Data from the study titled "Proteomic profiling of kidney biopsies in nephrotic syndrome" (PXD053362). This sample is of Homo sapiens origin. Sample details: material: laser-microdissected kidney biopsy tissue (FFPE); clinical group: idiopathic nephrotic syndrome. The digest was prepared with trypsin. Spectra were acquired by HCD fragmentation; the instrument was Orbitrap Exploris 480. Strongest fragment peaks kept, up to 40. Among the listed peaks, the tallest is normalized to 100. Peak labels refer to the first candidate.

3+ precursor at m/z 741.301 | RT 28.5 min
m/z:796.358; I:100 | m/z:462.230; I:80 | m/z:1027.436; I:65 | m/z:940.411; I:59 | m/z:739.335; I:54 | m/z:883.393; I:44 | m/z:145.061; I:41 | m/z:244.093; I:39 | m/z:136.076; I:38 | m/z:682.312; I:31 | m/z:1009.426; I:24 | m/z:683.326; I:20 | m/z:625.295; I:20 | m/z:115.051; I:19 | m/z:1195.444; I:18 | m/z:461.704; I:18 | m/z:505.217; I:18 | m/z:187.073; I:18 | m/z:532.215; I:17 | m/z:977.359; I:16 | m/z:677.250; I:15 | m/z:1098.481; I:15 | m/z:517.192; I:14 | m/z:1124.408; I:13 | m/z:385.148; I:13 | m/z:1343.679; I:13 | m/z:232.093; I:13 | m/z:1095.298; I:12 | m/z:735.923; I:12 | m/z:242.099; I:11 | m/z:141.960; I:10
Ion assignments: 115.05 is b2, 136.08 is imm. Y, 145.06 is int SG, 187.07 is int GE, 232.09 is int SGS, 244.09 is b3, 461.70 is y12-H2O^2, 462.23 is y6, 505.22 is y13-H2O^2, 625.30 is y7, 677.25 is b8-H2O, 682.31 is y8, 739.34 is y9, 796.36 is y10, 883.39 is y11, 940.41 is y12, 977.36 is b12-H2O, 1009.43 is y13-H2O, 1027.44 is y13, 1098.48 is y14, 1124.41 is b13, 1195.44 is b14
Best match: GGESGGSYGGGEEASGSGGGYGGGSGK (confidence 0.90)
Modifications: none | Elemental formula: C87H128N28O41 | Calculated monoisotopic mass: 2220.8792 Da | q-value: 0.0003 | Species: Homo sapiens | Peptide ends: one end was not made by the enzyme